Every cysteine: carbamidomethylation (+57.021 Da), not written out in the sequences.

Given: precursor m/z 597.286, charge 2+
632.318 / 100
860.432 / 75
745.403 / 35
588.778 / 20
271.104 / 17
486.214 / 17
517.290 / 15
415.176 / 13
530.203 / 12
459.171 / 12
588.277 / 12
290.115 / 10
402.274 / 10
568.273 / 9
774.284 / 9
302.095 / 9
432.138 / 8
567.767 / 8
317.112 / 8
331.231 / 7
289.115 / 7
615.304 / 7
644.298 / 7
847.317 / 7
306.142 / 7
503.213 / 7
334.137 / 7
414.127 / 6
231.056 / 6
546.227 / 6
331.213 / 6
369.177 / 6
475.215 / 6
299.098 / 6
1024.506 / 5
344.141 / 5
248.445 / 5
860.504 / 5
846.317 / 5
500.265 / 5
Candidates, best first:
- (+42.01)-QYDIDDAIAK - 0.70
- anything else - 0.30
Fragment assignments:
331.231 y3
402.274 y4
517.290 y5
632.318 y6
745.403 y7
860.432 y8
334.137 b2
500.265 y5-NH3
615.304 y6-NH3
317.112 b2-NH3
432.138 b3-NH3
774.284 b6-H2O
846.317 b7-NH3
306.142 a2
588.277 parent-H2O(2+)
588.778 parent-NH3(2+)
302.095 internal-DDA
344.141 internal-DID
415.176 internal-IDDA
459.171 internal-DIDD

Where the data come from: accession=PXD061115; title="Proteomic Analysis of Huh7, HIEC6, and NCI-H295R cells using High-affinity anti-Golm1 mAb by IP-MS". The sample was sourced from Homo sapiens. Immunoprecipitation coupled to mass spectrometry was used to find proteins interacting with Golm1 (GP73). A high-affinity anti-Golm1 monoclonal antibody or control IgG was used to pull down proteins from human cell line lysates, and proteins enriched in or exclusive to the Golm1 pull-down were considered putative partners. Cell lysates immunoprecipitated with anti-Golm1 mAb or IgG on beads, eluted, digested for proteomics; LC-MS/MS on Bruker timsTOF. Sample details: strain: HIEC-6; treatment: control IgG pull-down; extract: immunoprecipitation. Digested with trypsin. Mass spectrometer used: Bruker Daltonics timsTOF series.